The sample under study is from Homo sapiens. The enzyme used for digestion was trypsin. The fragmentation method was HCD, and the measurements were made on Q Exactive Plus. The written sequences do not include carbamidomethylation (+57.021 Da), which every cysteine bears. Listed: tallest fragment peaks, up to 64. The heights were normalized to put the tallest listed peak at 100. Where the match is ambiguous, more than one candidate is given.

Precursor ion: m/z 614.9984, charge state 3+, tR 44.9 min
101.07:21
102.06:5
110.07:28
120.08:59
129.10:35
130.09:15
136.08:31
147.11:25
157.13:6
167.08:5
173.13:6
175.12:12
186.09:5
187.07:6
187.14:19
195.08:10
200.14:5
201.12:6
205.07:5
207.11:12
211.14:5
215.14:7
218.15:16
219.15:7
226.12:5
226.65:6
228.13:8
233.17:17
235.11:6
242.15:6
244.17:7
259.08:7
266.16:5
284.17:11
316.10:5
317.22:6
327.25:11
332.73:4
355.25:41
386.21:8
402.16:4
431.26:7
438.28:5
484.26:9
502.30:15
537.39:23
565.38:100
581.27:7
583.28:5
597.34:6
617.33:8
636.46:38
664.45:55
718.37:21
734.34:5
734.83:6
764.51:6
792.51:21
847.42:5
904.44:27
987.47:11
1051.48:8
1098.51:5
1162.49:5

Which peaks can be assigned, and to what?
147.11 [y1 +K], 218.15 [y2 +A], 317.22 [y3 +V], 431.26 [y4 +N], 502.30 [y5 +A], 617.33 [y6 +D], 718.37 [y7 +T], 847.42 [y8 +E], 904.44 [y9 +G], 1051.48 [y10 +M[+15.9949]], 355.25 [b3 +RVV], 226.65 [b4^2 +P], 565.38 [b5 +L], 664.45 [b6 +V], 332.73 [b6^2], 792.51 [b7 +Q], 129.10 [y1-18], 130.09 [y1-17], 200.14 [y2-18], 201.12 [y2-17], 987.47 [y10-64], 581.27 [y11-18^2], 120.08 [b2-17^2], 327.25 [a3], 537.39 [a5], 636.46 [a6], 764.51 [a7], 186.09 [internal AN], 187.07 [internal GE], 205.07 [internal M[+15.9949]G], 211.14 [internal PL], 228.13 [internal VQ], 402.16 [internal TDAN], 101.07 [immonium Q], 102.06 [immonium E]

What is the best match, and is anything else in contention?
RVVPLVQM[+15.9949]GETDANVAK (prob. 99%)